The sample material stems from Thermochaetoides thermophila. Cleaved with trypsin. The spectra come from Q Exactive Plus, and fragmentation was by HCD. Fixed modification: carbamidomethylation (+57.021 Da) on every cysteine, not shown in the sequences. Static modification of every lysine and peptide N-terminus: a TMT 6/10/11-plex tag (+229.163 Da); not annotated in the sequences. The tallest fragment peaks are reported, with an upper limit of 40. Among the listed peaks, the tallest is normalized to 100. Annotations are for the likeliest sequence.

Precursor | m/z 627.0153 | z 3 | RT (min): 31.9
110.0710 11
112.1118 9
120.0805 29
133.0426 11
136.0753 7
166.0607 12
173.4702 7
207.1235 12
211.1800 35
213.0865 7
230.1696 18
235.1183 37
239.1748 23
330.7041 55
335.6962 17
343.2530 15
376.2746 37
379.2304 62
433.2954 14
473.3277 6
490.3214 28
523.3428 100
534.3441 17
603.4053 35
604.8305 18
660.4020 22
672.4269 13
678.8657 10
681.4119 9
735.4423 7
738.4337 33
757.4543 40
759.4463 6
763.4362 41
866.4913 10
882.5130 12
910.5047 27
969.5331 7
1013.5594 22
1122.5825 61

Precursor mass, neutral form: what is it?
The calculation (m/z − 1.00728) × 3 returns 1878.024 Da.

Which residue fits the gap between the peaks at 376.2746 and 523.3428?
Delta = 147.0682; match: phenylalanine (F) (residue mass 147.0684).

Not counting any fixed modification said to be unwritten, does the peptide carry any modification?
No.

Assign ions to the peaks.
{"523.3428": "y2+", "379.2304": "y4++", "1122.5825": "b7+", "330.7041": "y3++", "763.4362": "b4+", "757.4543": "y4+", "235.1183": "internal-PH", "376.2746": "y1+", "603.4053": "b3+", "120.0805": "imm. F", "490.3214": "b2+", "910.5047": "b5+", "660.4020": "y3+", "230.1696": "whole tag", "343.2530": "b1+", "207.1235": "internal-PH-CO", "882.5130": "a5+", "133.0426": "imm. C(cam)", "110.0710": "imm. H", "969.5331": "y6+", "735.4423": "a4+", "213.0865": "internal-PD"}

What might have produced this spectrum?
IFICFPDPHFK, probability 99%

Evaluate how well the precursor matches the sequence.
The mass error is -1.4 ppm, as the calculated m/z is 627.0162.

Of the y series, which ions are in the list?
y1, y2, y3, y4 and y6.